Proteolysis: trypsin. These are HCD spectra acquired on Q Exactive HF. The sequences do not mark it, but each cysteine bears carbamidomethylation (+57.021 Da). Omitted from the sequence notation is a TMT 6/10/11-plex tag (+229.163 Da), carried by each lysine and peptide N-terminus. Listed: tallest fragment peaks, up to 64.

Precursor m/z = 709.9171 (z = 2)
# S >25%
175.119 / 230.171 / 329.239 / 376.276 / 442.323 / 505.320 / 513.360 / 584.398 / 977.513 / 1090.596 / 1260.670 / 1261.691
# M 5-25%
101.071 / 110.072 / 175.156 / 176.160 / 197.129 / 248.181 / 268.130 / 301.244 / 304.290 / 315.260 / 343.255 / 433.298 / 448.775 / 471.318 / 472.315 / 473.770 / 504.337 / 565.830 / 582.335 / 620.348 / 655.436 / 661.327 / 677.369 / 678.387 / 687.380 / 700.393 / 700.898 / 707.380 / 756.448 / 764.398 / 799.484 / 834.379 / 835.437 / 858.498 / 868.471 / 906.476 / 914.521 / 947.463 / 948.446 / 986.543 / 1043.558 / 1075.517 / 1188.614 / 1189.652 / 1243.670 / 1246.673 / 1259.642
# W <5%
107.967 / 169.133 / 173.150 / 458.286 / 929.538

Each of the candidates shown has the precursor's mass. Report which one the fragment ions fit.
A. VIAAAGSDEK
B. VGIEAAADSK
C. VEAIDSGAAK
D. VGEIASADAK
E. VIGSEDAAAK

A - VIAAAGSDEK. Matched b and y ions by option: 17 for A, 4 for B, 5 for C, 4 for D and 6 for E.

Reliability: 0.99
Annotated peaks: {"intact tag": 230.171, "b1": 329.239, "y2": 505.320, "y1": 376.276, "y8": 977.513, "b2": 442.323, "b3": 513.360, "y9": 1090.596, "b4": 584.398, "a1": 301.244, "y7": 906.476, "y5": 764.398, "b8": 914.521, "y6": 835.437, "b5": 655.436, "b7": 799.484, "y4": 707.380, "b9": 1043.558, "y3": 620.348}